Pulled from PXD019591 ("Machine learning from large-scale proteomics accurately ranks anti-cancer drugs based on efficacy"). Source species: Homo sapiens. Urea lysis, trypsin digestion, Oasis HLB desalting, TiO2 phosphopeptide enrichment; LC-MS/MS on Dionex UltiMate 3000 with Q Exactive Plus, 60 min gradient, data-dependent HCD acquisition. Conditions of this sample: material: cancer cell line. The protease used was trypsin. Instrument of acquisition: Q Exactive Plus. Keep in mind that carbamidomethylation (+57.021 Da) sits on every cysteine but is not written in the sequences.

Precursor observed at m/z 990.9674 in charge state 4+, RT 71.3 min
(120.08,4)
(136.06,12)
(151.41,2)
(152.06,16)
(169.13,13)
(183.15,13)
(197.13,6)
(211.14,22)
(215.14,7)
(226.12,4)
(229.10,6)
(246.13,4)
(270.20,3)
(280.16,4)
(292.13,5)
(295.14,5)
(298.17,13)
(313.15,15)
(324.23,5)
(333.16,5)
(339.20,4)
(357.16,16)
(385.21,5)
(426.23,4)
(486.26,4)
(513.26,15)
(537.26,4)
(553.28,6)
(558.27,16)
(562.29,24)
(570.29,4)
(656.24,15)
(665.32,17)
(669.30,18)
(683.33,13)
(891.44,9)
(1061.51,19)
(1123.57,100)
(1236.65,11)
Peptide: unknown
Observed mass: 3959.840 Da